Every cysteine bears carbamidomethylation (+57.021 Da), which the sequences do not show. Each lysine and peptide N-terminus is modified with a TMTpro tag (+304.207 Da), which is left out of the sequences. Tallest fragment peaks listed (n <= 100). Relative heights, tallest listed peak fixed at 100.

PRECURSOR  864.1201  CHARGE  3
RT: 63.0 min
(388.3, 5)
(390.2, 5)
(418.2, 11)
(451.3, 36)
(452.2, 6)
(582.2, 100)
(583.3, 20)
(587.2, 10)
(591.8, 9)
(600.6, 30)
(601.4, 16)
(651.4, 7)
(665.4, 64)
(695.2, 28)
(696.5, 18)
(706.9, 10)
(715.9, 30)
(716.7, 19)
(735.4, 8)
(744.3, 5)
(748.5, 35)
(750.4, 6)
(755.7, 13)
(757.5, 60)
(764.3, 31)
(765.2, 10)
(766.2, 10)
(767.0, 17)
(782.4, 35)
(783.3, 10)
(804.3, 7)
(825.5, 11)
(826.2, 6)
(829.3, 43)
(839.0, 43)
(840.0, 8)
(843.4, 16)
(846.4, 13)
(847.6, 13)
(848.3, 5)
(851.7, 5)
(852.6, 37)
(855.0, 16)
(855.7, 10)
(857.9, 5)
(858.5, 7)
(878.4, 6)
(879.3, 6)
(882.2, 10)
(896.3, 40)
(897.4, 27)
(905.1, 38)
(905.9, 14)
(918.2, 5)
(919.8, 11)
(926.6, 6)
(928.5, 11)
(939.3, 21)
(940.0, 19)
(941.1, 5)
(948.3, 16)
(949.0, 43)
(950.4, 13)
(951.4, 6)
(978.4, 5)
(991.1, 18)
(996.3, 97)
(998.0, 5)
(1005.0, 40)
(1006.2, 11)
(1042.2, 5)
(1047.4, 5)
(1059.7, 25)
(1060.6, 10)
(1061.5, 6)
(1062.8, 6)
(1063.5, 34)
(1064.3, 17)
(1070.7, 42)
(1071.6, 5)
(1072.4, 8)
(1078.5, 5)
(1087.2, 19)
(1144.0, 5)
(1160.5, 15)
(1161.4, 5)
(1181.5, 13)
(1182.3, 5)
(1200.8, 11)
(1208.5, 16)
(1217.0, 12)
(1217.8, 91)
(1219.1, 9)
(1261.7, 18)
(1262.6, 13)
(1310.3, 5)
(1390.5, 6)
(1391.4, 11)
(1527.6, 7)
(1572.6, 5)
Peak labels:
390.2	a1+
418.2	b1+
451.3	y1+
452.2	y1+ iso1
582.2	y2+
583.3	y2+ iso1
591.8	b9-H2O++
600.6	b9++
665.4	b10++
695.2	y3+
706.9	b11-H2O++
715.9	b11++
735.4	b4+
757.5	b12-H2O++
764.3	y10++
782.4	y4+
783.3	y4+ iso1
804.3	b5-H2O+
839.0	b13-H2O++
878.4	y5-H2O+
879.3	y5-NH3+
896.3	y5+
897.4	y5+ iso1
905.1	b14++
928.5	y14++
939.3	b15-H2O++
948.3	b15++
950.4	b7+
951.4	b7+ iso1
1005.0	b16++
1059.7	y6+
1060.6	y6+ iso1
1063.5	b8+
1064.3	b8+ iso1
1070.7	b17++
1087.2	y17++
1160.5	y7+
1161.4	y7+ iso1
1261.7	y8+
1262.6	y8+ iso1
1390.5	y9+
1527.6	y10+
Shortlist:
- IGMESAGIHETTYNSIMK, probability 0.99
Formula: C100[13C]14H186N24[15N]4O35S2; Monoisotopic mass: 2589.3428 Da; Precursor error: -1.7 ppm; Intensity explained: 54%; Bond coverage: 13 of 17; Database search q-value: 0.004; Measured neutral mass: 2589.338 Da

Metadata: Sample source (organism): Homo sapiens. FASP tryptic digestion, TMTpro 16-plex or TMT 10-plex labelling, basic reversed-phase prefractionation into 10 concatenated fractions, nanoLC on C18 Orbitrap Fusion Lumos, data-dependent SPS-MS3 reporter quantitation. Enzyme used for proteolysis: trypsin. Peptides were fragmented with CID and the spectra were recorded on Orbitrap Fusion Lumos. MS2 resolution: low (0.5 m/z tolerance).